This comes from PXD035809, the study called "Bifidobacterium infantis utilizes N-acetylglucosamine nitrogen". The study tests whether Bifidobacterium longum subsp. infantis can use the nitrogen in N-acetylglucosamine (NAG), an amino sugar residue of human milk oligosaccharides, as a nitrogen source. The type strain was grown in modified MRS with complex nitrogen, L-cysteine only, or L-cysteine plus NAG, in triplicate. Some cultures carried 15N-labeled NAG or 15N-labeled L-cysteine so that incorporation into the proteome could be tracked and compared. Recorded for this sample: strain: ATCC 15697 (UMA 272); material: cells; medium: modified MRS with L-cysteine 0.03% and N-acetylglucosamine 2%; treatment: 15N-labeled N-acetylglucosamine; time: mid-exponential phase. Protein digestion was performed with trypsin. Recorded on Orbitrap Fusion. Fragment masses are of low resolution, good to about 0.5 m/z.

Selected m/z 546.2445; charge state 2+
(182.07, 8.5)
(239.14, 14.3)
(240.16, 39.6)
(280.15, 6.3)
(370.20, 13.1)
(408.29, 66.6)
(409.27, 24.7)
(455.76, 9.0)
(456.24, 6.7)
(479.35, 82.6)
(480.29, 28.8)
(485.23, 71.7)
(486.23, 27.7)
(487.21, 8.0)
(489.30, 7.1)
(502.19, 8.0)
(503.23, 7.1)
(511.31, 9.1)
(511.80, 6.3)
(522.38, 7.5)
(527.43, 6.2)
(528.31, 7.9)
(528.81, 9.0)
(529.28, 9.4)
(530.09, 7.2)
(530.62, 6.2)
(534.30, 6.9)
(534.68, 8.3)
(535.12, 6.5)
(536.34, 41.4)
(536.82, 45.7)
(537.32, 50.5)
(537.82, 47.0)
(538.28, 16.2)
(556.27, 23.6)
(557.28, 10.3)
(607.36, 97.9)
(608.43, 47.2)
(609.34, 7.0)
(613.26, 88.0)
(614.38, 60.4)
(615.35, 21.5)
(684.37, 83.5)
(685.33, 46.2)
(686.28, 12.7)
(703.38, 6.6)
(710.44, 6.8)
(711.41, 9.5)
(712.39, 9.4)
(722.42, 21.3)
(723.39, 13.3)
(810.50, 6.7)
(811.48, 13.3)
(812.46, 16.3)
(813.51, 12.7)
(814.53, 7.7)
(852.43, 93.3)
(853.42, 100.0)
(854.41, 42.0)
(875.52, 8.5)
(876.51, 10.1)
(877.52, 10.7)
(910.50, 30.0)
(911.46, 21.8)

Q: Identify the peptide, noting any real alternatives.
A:
* PAAPAAGADMGY [99%]

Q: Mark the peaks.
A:
y1: 182.07
y2: 239.14
y3: 370.20
y4: 485.23
y5: 556.27
y6: 613.26
y7: 684.37
y9: 852.43
b3: 240.16
b5: 408.29
b6: 479.35
b7: 536.34
b8: 607.36
b9: 722.42
b10: 853.42
b11: 910.50
precursor-H2O²⁺: 537.32
b5 iso1: 409.27
b6 iso1: 480.29
y4 iso1: 486.23
y5 iso1: 557.28
b8 iso1: 608.43
y7 iso1: 685.33
b10 iso1: 854.41
b11 iso1: 911.46

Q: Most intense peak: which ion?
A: The peak at m/z 853.42 is assigned to b10, which represents the first 10 residues (PAAPAAGADM), charge 1+.

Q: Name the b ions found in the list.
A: b3, b5, b6, b7, b8, b9, b10 and b11.

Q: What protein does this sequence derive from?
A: Chaperonin GroEL (groEL, B7GPR8, Bifidobacterium longum), residues 530 to 541.

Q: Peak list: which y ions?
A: y1, y2, y3, y4, y5, y6, y7 and y9.